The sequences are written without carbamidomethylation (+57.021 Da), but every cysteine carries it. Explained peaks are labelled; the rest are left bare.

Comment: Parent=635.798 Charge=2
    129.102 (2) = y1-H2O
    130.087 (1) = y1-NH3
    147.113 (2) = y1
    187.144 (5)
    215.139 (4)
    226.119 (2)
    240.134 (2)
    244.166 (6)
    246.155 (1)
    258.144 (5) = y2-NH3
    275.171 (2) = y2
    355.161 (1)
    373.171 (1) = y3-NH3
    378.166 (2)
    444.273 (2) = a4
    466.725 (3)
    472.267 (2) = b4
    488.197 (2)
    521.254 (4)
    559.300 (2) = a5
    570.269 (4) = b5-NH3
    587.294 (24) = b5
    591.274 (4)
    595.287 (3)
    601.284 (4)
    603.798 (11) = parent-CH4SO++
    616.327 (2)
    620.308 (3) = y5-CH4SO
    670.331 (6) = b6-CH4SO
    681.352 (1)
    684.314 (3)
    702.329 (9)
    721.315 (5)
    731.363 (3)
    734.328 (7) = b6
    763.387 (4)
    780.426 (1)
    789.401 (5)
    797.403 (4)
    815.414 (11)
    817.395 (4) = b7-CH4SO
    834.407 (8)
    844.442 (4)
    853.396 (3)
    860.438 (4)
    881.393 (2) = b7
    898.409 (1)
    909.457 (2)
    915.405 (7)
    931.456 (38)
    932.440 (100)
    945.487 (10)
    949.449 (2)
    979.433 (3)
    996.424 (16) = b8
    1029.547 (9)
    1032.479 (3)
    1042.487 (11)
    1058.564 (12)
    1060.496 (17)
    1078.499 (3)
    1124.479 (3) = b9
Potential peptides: {"RAPFDM[Oxidation]FDQK": 0.99}
Mods: oxidation on M6
Chemical formula: C56H83N15O17S
Monoisotopic mass: 1269.5812 Da
Matched intensity: 23%
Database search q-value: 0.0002
Source protein: Histidine kinase/HSP90-like ATPase domain-containing protein (PPAR00522_LOCUS4329, A0A7S0YC02)
Precursor neutral mass: 1269.581 Da

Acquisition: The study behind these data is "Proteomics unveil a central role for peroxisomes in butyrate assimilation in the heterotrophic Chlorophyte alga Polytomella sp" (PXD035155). organism=Polytomella sp. SAG 198.80. The sample: strain: SAG 198.80; material: cells; medium: HBP medium with butyrate (1 gC/L); time: exponential growth phase. The peptides result from digestion with trypsin. MS used: Q Exactive HF.